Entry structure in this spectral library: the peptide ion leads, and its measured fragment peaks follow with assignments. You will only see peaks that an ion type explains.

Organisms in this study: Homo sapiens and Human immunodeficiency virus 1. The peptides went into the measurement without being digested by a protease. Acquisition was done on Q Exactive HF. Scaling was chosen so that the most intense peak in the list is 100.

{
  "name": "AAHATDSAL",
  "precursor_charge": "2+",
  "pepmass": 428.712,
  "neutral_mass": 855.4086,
  "mass_to_charge": [60.0446, 86.0965, 110.0715, 115.0868, 131.0818, 132.1021, 143.0817, 159.0766, 173.0924, 203.1392, 209.1033, 262.1302, 323.1821, 351.1773, 425.1786, 434.2148, 452.2255, 559.2732, 567.2535, 636.2739, 654.2832, 707.3083, 725.3212],
  "int": [3, 100, 8, 2, 2, 51, 1, 3, 1, 8, 3, 1, 2, 7, 2, 2, 2, 10, 4, 8, 6, 4, 2],
  "ann": ["imm. S", "imm. L/I", "imm. H", "a2+", "internal SA-CO", "y1+", "b2+", "internal SA", "internal AT", "y2+", "internal AH", "b3-H2O+", "a4+", "b4+", "internal HATD", "b5-H2O+", "b5+", "y6-H2O+", "b6+", "b7-H2O+", "b7+", "b8-H2O+", "b8+"]
}
Probability: 99%

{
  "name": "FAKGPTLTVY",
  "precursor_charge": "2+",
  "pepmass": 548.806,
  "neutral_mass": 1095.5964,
  "mass_to_charge": [84.0809, 86.0965, 120.0808, 136.0758, 173.1286, 182.0813, 183.1130, 191.1179, 200.1393, 201.1233, 219.1127, 281.1497, 347.2078, 369.2130, 602.3295, 687.4163, 715.4131, 798.4500, 816.4604, 878.4976, 915.5281],
  "int": [31, 97, 67, 53, 20, 87, 35, 14, 4, 36, 12, 33, 5, 5, 10, 5, 21, 100, 41, 5, 8],
  "ann": ["imm. K-NH3", "imm. L/I", "imm. F", "imm. Y", "internal TV-CO", "y1+", "internal TV-H2O", "a2+", "internal AK", "internal TV", "b2+", "y2+", "b3+", "internal GPTL", "b6+", "a7+", "b7+", "b8-H2O+", "b8+", "y8+", "b9+"]
}
Probability: 99%

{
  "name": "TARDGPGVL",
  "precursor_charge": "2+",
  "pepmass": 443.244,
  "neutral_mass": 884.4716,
  "mass_to_charge": [70.0652, 72.0809, 74.0601, 86.0966, 132.1021, 145.0972, 155.0817, 173.0921, 231.1703, 368.6914, 377.6964, 501.2420, 637.3066, 655.3158],
  "int": [38, 82, 8, 100, 50, 4, 3, 2, 5, 3, 3, 3, 13, 33],
  "ann": ["imm. P", "imm. V", "a1+", "imm. L/I", "y1+", "a2+", "b2-H2O+", "b2+", "y2+", "b8-H2O++", "b8++", "b5+", "b7-H2O+", "b7+"]
}
Probability: 90%

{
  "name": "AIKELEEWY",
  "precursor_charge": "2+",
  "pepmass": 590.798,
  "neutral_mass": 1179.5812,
  "mass_to_charge": [84.0445, 84.0809, 86.0964, 102.0550, 136.0757, 157.1336, 159.0917, 182.0814, 185.1289, 215.1391, 243.1340, 258.1447, 259.0927, 298.1187, 313.2233, 316.1293, 368.1604, 371.2288, 372.1766, 424.2556, 427.1616, 442.2661, 445.1716, 500.2721, 501.2195, 555.3508, 666.3824, 684.3929, 795.4248, 813.4354, 971.5189, 996.4679, 999.5149],
  "int": [6, 29, 51, 7, 52, 40, 100, 90, 10, 4, 5, 4, 6, 8, 4, 5, 21, 6, 6, 6, 4, 11, 4, 7, 6, 10, 4, 11, 8, 29, 10, 10, 6],
  "ann": ["imm. E-H2O", "imm. K-NH3", "imm. L/I", "imm. E", "imm. Y", "a2+", "imm. W", "y1+", "b2+", "internal EL-CO", "internal EL", "internal KE", "internal EE", "internal EW-H2O", "b3+", "internal EW", "y2+", "internal IKE", "internal ELE", "b4-H2O+", "internal EEW-H2O", "b4+", "internal EEW", "internal KELE", "internal ELEE", "b5+", "b6-H2O+", "b6+", "b7-H2O+", "b7+", "a8+", "y7+", "b8+"]
}
Probability: 99%